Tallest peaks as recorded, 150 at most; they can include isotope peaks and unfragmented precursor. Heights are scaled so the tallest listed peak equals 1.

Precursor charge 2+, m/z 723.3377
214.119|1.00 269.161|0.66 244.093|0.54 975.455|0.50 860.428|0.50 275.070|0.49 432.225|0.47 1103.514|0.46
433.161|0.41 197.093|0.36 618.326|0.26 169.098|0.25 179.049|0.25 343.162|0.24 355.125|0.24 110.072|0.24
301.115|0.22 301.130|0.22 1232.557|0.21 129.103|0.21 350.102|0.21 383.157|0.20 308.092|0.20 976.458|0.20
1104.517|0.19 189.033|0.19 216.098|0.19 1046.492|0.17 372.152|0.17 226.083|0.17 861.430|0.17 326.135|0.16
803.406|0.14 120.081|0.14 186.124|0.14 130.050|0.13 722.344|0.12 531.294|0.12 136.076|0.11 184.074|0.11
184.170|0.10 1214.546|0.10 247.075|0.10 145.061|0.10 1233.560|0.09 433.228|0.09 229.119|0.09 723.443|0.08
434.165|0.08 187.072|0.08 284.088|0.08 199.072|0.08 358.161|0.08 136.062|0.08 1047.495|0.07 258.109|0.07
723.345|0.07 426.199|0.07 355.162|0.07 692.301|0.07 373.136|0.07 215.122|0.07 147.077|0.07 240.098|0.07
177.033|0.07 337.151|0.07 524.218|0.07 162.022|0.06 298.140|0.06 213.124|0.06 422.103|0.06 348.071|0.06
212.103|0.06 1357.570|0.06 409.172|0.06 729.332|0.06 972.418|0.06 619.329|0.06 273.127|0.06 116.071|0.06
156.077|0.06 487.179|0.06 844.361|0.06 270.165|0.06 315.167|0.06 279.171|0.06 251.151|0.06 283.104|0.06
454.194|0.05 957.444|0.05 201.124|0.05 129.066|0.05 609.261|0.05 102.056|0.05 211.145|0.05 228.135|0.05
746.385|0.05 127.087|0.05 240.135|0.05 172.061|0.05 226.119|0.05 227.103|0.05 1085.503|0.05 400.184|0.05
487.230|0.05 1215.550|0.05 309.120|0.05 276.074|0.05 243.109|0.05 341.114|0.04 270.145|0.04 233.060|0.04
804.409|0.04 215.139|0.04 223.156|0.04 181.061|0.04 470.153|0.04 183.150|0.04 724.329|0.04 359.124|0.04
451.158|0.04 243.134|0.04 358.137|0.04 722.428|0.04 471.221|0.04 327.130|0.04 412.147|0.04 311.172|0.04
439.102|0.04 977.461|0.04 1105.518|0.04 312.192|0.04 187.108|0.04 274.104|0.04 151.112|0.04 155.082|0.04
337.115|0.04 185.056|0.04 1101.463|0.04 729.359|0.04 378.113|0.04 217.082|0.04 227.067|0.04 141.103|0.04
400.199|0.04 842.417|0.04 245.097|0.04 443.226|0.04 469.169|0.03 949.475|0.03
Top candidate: VNEGADGGQSVYHI, probability 99%
Molecular formula: C61H92N18O23
Calculated mass: 1444.6583 Da
Mass error: +1.8 ppm
Matched intensity: 60%
Backbone bonds with an ion: 11 of 13
Source protein: Adenosine 5'-monophosphoramidase HINT1 (Hint1, P70349)
Residues: 98-111
Species: Mus musculus
Residues whose order the peaks leave open: V1-N2, H13-I14
Identified fragments: 102.056 = E immonium | 110.072 = H immonium | 129.066 = internal GA | 136.076 = Y immonium | 169.098 = internal SV-H2O | 186.124 = a2 | 187.072 = internal EG | 187.108 = internal SV | 197.093 = b2-NH3 | 214.119 = b2 | 215.122 = b2+i | 216.098 = internal QS | 226.083 = internal NE-H2O | 240.098 = internal EGA-H2O | 243.109 = internal GGQ | 244.093 = internal NE | 245.097 = internal NE+i | 251.151 = y2-H2O | 258.109 = internal EGA | 269.161 = y2 | 270.165 = y2+i | 283.104 = internal NEG-H2O | 301.115 = internal NEG | 301.130 = internal YH | 315.167 = a3 | 326.135 = b3-NH3 | 343.162 = b3 | 358.137 = internal DGGQ | 372.152 = internal NEGA | 373.136 = internal EGAD | 383.157 = b4-NH3 | 400.184 = b4 | 400.199 = internal VYH | 432.225 = y3 | 433.228 = y3+i | 443.226 = a5 | 454.194 = b5-NH3 | 471.221 = b5 | 487.230 = internal SVYH | 531.294 = y4 | 618.326 = y5 | 619.329 = y5+i | 729.359 = y6-NH3 | 746.385 = y6 | 803.406 = y7 | 804.409 = y7+i | 842.417 = y8-H2O | 860.428 = y8 | 861.430 = y8+i | 957.444 = y9-H2O | 975.455 = y9 | 976.458 = y9+i | 977.461 = y9+2i | 1046.492 = y10 | 1047.495 = y10+i | 1085.503 = y11-H2O | 1103.514 = y11 | 1104.517 = y11+i | 1105.518 = y11+2i | 1214.546 = y12-H2O | 1215.550 = y12-H2O+i | 1232.557 = y12 | 1233.560 = y12+i

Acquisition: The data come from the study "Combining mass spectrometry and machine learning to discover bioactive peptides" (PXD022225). Sample source (organism): Mus musculus. Keep in mind that nobody digested this sample with a protease before measuring it. The experiment used HCD for fragmentation.